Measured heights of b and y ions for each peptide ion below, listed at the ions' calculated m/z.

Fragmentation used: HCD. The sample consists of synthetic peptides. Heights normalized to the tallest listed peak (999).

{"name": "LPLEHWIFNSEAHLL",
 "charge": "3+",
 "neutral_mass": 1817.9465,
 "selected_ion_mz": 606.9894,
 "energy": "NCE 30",
 "peakList": [[211.144, 230, "b2"], [382.245, 410, "y3"], [388.708, 599, "b6++"], [453.271, 310, "b4"], [582.325, 160, "y5"], [590.330, 390, "b5"], [669.357, 410, "y6"], [683.849, 210, "y11++"], [776.409, 739, "b6"], [783.400, 569, "y7"], [787.891, 310, "b13++"], [804.912, 370, "y13++"], [853.438, 859, "y14++"], [889.493, 380, "b7"], [930.468, 999, "y8"], [1229.631, 180, "y10"]]}

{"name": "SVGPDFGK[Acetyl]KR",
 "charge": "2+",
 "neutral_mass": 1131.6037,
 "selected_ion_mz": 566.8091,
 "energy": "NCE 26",
 "peakList": [[175.119, 20, "y1"], [187.108, 60, "b2"], [244.129, 30, "b3"], [303.214, 10, "y2"], [339.208, 30, "y5++"], [396.722, 10, "y6++"], [445.248, 220, "y7++"], [456.209, 20, "b5"], [473.759, 999, "y8++"], [523.293, 50, "y9++"], [530.341, 60, "y4"], [677.409, 90, "y5"], [792.436, 30, "y6"], [889.489, 50, "y7"], [946.510, 190, "y8"]]}

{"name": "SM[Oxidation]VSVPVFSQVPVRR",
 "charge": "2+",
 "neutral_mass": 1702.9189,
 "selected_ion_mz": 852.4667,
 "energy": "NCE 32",
 "peakList": [[175.119, 510, "y1"], [235.075, 510, "b2"], [334.143, 287, "b3"], [421.175, 223, "b4"], [494.788, 64, "y8++"], [527.341, 159, "y4"], [592.849, 999, "y10++"], [642.383, 287, "y11++"], [685.899, 149, "y12++"], [735.433, 244, "y13++"], [754.468, 53, "y6"], [841.500, 64, "y7"], [988.569, 106, "y8"], [1184.690, 999, "y10"], [1283.758, 42, "y11"], [1370.790, 85, "y12"], [1469.859, 42, "y13"]]}

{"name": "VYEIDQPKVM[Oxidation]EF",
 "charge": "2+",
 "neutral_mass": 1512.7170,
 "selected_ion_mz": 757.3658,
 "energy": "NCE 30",
 "peakList": [[166.086, 180, "y1"], [263.139, 999, "b2"], [295.129, 50, "y2"], [392.182, 849, "b3"], [442.164, 110, "y3"], [505.266, 70, "b4"], [541.233, 40, "y4"], [620.293, 80, "b5"], [669.328, 70, "y5"], [748.351, 120, "b6"], [766.380, 799, "y6"], [845.404, 40, "b7"], [894.439, 90, "y7"], [973.499, 40, "b8"], [1009.466, 320, "y8"], [1072.567, 50, "b9"], [1122.550, 190, "y9"], [1219.603, 50, "b10"], [1251.593, 190, "y10"], [1414.656, 20, "y11"]]}

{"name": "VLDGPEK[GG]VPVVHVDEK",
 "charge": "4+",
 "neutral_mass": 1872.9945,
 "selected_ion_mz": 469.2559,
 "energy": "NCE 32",
 "peakList": [[147.113, 380, "y1"], [213.160, 280, "b2"], [276.155, 619, "y2"], [308.171, 70, "y8+++"], [314.158, 190, "y5++"], [363.693, 120, "y6++"], [391.182, 220, "y3"], [413.227, 70, "y7++"], [461.753, 939, "y8++"], [462.258, 350, "b12+++"], [490.251, 340, "y4"], [497.272, 490, "y12+++"], [511.287, 210, "y9++"], [516.279, 190, "y13+++"], [554.621, 60, "y14+++"], [627.310, 759, "y5"], [726.378, 649, "y6"], [745.404, 130, "y12++"], [773.915, 130, "y13++"], [825.446, 240, "y7"], [831.428, 100, "y14++"], [853.441, 150, "b7"], [922.499, 999, "y8"], [1021.568, 150, "y9"], [1148.631, 80, "b10"]]}

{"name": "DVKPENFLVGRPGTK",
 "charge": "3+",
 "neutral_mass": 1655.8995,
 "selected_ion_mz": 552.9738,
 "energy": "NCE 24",
 "peakList": [[147.113, 30, "y1"], [215.103, 60, "b2"], [308.182, 10, "y6++"], [342.172, 20, "b6++"], [343.198, 20, "b3"], [357.716, 100, "y7++"], [402.235, 50, "y4"], [414.259, 60, "y8++"], [415.706, 80, "b7++"], [472.248, 60, "b8++"], [487.793, 20, "y9++"], [521.782, 20, "b9++"], [544.814, 30, "y10++"], [569.293, 10, "b5"], [609.336, 10, "y11++"], [615.357, 290, "y6"], [628.343, 40, "b11++"], [657.862, 999, "y12++"], [683.336, 150, "b6"], [714.426, 380, "y7"], [721.909, 260, "y13++"], [755.904, 30, "b14++"], [827.510, 60, "y8"], [830.404, 220, "b7"], [943.488, 60, "b8"]]}